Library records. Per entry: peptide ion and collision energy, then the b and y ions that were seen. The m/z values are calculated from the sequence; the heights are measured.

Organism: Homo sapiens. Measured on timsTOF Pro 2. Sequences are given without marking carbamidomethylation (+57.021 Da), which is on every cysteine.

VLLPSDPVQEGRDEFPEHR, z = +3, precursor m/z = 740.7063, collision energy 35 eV
312.178 20 y2
510.329 64 b5
636.292 29 y10++
685.342 37 y5
798.382 40 y13++
814.384 34 y6
855.895 12 y14++
899.411 35 y15++
929.411 35 y7
947.938 100 y16++
1004.480 32 y17++
1061.022 16 y18++

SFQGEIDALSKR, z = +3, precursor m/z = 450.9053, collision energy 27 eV
390.246 75 y3
401.743 44 y7++
494.775 86 y9++
503.330 44 y4
549.230 61 b5
558.804 59 y10++
574.367 59 y5
689.394 100 y6
802.478 29 y7

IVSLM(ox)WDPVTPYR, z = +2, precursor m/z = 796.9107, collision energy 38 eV
300.192 23 b3
435.235 100 y3
560.311 26 b5
732.404 41 y6
847.431 37 y7
958.470 27 b8
1033.510 13 y8
1057.539 36 b9
1180.546 18 y9

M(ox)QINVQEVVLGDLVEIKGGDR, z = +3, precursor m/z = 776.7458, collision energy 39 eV
404.189 41 y4
579.809 100 y11++
636.351 53 y12++
685.886 60 y13++
730.355 34 b6
774.410 43 y7
1027.068 49 y19++
1158.611 27 y11
1170.619 49 b10
1271.695 31 y12
1370.764 33 y13